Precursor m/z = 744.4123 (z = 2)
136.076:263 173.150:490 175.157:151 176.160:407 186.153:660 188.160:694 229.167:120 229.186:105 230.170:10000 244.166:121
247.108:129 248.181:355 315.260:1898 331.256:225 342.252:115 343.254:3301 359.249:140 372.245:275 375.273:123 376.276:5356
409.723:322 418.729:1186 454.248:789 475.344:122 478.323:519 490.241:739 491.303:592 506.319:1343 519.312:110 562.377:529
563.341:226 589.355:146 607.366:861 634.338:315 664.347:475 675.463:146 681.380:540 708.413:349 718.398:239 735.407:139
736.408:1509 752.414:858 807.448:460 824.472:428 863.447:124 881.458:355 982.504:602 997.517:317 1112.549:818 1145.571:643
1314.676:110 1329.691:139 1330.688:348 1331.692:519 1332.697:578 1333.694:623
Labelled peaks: y1 at 376.276, y2 at 491.303, y3 at 681.380, y4 at 752.414, y5 at 881.458, y6 at 982.504, y7 at 1145.571, b1 at 343.254, b2 at 506.319, b3 at 607.366, b4 at 736.408, b5 at 807.448, b6 at 997.517, b7 at 1112.549, y1-NH3 at 359.249, y3-NH3 at 664.347, y5-H2O at 863.447, b3-H2O at 589.355, b4-H2O at 718.398, a1 at 315.260, a2 at 478.323, a4 at 708.413, precursor-H2O++ at 735.407, immonium Y at 136.076, tag ion at 230.170
Proposed peptide: [TMT6plex]-LYTEAW[Trp->Kynurenin]DK[TMT6plex] (confidence 0.90)
PTMs: a TMT 6/10/11-plex tag on the N-terminus, oxidation to kynurenine on W6 and a TMT 6/10/11-plex tag on K8
Theoretical neutral mass: 1486.8073 Da
Precursor mass error: +1.8 ppm
Share of listed intensity explained: 74%
Backbone bonds with an ion: 7 of 7
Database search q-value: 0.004

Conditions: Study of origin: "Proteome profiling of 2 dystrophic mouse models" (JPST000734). Organism of origin: Mus musculus. Experimental condition: strain: C57BL/6 background; material: tibialis anterior muscle; health: mixed: healthy and Duchenne muscular dystrophy models; time: 80 weeks of age; multiplexed genotypes: wild type, mdx, mdx52 (3 mice each); fraction: IEF fraction 45. The peptides result from digestion with trypsin. Mass spectrometer: Q Exactive. Fragmentation method: HCD.